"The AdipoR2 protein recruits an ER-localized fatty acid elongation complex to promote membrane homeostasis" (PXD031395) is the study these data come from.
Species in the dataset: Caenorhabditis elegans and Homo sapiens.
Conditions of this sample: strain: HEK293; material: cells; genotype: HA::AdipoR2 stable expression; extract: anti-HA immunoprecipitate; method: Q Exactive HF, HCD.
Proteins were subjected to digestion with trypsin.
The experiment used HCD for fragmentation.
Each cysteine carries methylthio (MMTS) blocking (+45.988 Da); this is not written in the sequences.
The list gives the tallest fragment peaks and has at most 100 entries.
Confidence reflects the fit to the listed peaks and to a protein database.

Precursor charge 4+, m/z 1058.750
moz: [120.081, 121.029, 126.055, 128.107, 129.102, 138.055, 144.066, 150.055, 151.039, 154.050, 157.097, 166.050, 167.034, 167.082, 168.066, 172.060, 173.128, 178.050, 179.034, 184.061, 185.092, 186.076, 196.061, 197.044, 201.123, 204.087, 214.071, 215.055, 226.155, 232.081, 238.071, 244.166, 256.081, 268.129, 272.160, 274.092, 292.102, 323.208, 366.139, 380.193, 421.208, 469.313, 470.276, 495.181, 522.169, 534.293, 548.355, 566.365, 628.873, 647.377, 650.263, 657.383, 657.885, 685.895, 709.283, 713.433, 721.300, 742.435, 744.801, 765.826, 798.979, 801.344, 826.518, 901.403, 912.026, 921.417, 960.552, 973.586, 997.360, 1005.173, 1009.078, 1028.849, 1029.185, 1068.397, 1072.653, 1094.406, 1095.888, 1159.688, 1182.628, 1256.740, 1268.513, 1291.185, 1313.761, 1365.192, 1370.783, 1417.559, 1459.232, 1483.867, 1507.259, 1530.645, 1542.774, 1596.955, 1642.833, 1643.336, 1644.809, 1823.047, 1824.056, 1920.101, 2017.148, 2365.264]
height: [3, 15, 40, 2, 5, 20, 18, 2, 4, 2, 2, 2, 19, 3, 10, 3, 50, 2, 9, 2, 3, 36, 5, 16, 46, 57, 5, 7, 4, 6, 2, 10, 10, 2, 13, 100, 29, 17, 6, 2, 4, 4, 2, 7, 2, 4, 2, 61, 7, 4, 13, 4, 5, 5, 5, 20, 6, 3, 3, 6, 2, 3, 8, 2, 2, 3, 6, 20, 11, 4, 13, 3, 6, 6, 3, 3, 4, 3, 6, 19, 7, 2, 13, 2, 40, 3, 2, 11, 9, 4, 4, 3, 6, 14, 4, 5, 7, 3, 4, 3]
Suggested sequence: TVAPSTCSKPTCPPPELLGGPSVFIFPPKPK and O-linked sugar of composition HexNAc1Hex1NeuAc2 (+947.323 Da), position not fixed by the fragments - high
Measured neutral mass: 4230.971 Da
Matched peaks: 120.08 [Imm-F], 129.10 [y1-H2O], 138.06 [ox HexNAc fragment], 144.07 [ox HexNAc fragment], 157.10 [int PS-CO], 167.08 [int PS-H2O], 168.07 [ox HexNAc-2H2O], 173.13 [a2], 185.09 [int PS], 186.08 [ox HexNAc-H2O], 201.12 [b2], 204.09 [ox HexNAc], 226.16 [y2-H2O], 244.17 [y2], 272.16 [b3], 274.09 [ox NeuAc-H2O], 292.10 [ox NeuAc], 323.21 [int PPK], 366.14 [ox HexHexNAc], 421.21 [int PPPE], 469.31 [y4], 470.28 [int FPPK], 522.17 [int PSTCS], 534.29 [int PPPEL], 566.37 [y5], 628.87 [y11++], 647.38 [int PPPELL], 650.26 [int PSTCSK], 657.38 [y12++], 657.89 [y12++ 13C], 685.90 [y13++], 713.43 [y6], 742.44 [y14++], 798.98 [y15++], 826.52 [y7], 901.40 [b17++], 912.03 [y17++], 921.42 [b9], 960.55 [y18++], 973.59 [y8], 1005.17 [y28+++], 1009.08 [y19++], 1028.85 [y29+++], 1029.19 [y29+++ 13C], 1072.65 [y9], 1159.69 [y10], 1182.63 [y22++], 1256.74 [y11], 1268.51 [b12], 1313.76 [y12], 1370.78 [y13], 1483.87 [y14], 1507.26 [y28++], 1542.77 [y29++], 1596.96 [y15], 1642.83 [Y0++], 1643.34 [Y0++ 13C], 1823.05 [y17], 1824.06 [y17 13C], 1920.10 [y18], 2017.15 [y19]